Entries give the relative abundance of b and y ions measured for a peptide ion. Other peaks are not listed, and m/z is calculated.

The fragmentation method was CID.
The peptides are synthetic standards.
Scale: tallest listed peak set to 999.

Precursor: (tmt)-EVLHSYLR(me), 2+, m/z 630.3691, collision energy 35
189.13 = 180 = y1 | 302.22 = 50 = y2 | 345.19 = 60 = y5 2+ | 354.72 = 330 = b4 2+ | 359.21 = 689 = b1 | 398.23 = 999 = b5 2+ | 451.27 = 60 = y7 2+ | 458.28 = 589 = b2 | 465.28 = 110 = y3 | 479.76 = 869 = b6 2+ |
536.31 = 859 = b7 2+ | 552.31 = 490 = y4 | 571.37 = 869 = b3 | 689.37 = 579 = y5 | 708.42 = 410 = b4 | 795.46 = 230 = b5 | 802.46 = 639 = y6 | 901.53 = 649 = y7 | 958.52 = 260 = b6 | 1071.60 = 549 = b7

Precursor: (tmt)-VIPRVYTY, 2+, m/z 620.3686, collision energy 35
182.08 = 20 = y1 | 283.13 = 100 = y2 | 329.24 = 310 = b1 | 348.24 = 200 = b4 2+ | 397.78 = 50 = b5 2+ | 399.71 = 30 = y6 2+ | 442.32 = 360 = b2 | 446.19 = 20 = y3 | 479.31 = 130 = b6 2+ | 529.83 = 250 = b7 2+ |
539.38 = 999 = b3 | 695.48 = 20 = b4 | 701.36 = 20 = y5 | 798.41 = 310 = y6 | 911.50 = 340 = y7 | 957.61 = 30 = b6 | 1058.66 = 20 = b7

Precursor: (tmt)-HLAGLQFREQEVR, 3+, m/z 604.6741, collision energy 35
175.12 = 23 = y1 | 274.19 = 488 = y2 | 276.18 = 11 = b3 2+ | 304.69 = 34 = b4 2+ | 361.23 = 11 = b5 2+ | 367.23 = 91 = b1 | 403.23 = 11 = y3 | 425.26 = 45 = b6 2+ | 480.31 = 57 = b2 | 482.25 = 11 = y7 2+ |
498.80 = 23 = b7 2+ | 531.29 = 68 = y4 | 546.28 = 23 = y8 2+ | 551.35 = 79 = b3 | 576.85 = 68 = b8 2+ | 608.37 = 34 = b4 | 631.34 = 34 = y10 2+ | 641.37 = 114 = b9 2+ | 660.33 = 45 = y5 | 666.85 = 91 = y11 2+ |
705.40 = 125 = b10 2+ | 721.46 = 45 = b5 | 723.40 = 182 = y12 2+ | 769.92 = 999 = b11 2+ | 819.45 = 148 = b12 2+ | 849.51 = 34 = b6

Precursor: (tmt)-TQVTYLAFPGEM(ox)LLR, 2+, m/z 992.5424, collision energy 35
459.28 = 200 = b2 | 558.34 = 400 = b3 | 659.39 = 200 = b4 | 822.46 = 400 = b5 | 831.44 = 599 = y7 | 935.54 = 799 = b6 | 978.51 = 200 = y8 | 1006.58 = 799 = b7 | 1049.54 = 200 = y9 | 1153.65 = 999 = b8 |
1426.74 = 200 = y12

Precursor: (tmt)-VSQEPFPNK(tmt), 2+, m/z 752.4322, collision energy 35
329.24 = 140 = b1 | 376.28 = 100 = y1 | 416.27 = 80 = b2 | 490.32 = 20 = y2 | 544.33 = 160 = b3 | 587.37 = 639 = y3 | 588.32 = 40 = y8 2+ | 673.37 = 859 = b4 | 734.44 = 90 = y4 | 770.42 = 40 = b5 |
831.49 = 999 = y5 | 917.49 = 370 = b6 | 960.54 = 100 = y6 | 1088.59 = 60 = y7 | 1128.59 = 80 = b8 | 1175.63 = 340 = y8

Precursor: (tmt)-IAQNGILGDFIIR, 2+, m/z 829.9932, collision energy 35
288.20 = 20 = y2 | 343.25 = 180 = b1 | 401.29 = 20 = y3 | 414.29 = 140 = b2 | 542.35 = 120 = b3 | 548.36 = 999 = y4 | 559.32 = 40 = y10 2+ | 656.39 = 140 = b4 | 658.87 = 20 = y12 2+ | 663.38 = 40 = y5 |
713.41 = 230 = b5 | 720.40 = 120 = y6 | 833.49 = 10 = y7 | 939.58 = 150 = b7 | 946.57 = 110 = y8 | 996.60 = 30 = b8 | 1003.59 = 120 = y9 | 1111.63 = 859 = b9 | 1117.64 = 150 = y10 | 1245.69 = 120 = y11 |
1258.70 = 90 = b10 | 1316.73 = 380 = y12 | 1371.78 = 120 = b11 | 1484.87 = 140 = b12

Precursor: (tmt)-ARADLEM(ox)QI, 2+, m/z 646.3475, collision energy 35
322.19 = 285 = b4 2+ | 443.25 = 428 = b6 2+ | 516.77 = 285 = b7 2+ | 580.80 = 999 = b8 2+ | 885.50 = 285 = b6 | 1032.53 = 143 = b7

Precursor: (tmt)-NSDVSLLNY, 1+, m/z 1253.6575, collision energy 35
431.25 = 30 = b2 | 546.27 = 539 = b3 | 645.34 = 280 = b4 | 732.37 = 400 = b5 | 845.46 = 719 = b6 | 958.54 = 999 = b7 | 1072.58 = 779 = b8